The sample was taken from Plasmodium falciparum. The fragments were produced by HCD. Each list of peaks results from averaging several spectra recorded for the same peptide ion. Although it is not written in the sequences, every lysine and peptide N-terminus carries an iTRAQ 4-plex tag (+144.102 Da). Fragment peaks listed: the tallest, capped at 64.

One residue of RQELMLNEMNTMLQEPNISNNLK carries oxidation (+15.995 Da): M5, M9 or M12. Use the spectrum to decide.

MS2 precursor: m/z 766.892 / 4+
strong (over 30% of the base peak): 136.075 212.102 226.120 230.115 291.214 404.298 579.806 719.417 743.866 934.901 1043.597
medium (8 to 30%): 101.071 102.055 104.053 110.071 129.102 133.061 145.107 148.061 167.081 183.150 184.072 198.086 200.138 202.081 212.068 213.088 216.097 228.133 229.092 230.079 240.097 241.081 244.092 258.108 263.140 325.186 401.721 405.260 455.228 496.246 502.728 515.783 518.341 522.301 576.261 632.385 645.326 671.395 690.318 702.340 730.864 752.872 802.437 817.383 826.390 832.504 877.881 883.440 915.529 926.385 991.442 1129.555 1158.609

The site is M12, and the peptide is written RQELMLNEMNTM[Oxidation]LQEPNISNNLK. Ion(s) b9++ at 645.326 and b11++ at 752.872: match for M12, no match for M9. For b8++ at 579.806, b11++ at 752.872 and b5 at 802.437, M12 gives a match and placement on M5 gives none.

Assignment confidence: very strong
Fragment annotation:
101.071: immonium Q
102.055: immonium E
104.053: immonium M
145.107: cleaved tag
184.072: internal SN-H2O
198.086: internal NT-H2O
200.138: internal LN-CO
202.081: internal SN
212.102: internal PN
216.097: internal NT
228.133: internal LN
229.092: internal NN
230.115: internal QE-CO
240.097: internal QE-H2O
244.092: internal NE
258.108: internal QE
291.214: y1
325.186: internal PNI
401.721: b5++
404.298: y2
518.341: y3
522.301: y8++
579.806: b8++
632.385: y4
645.326: b9++
671.395: b4
719.417: y5
743.866: b11-H2O++
752.872: b11++
802.437: b5
817.383: b12-H2O++
826.390: b12++
832.504: y6
1043.597: y8
1158.609: b8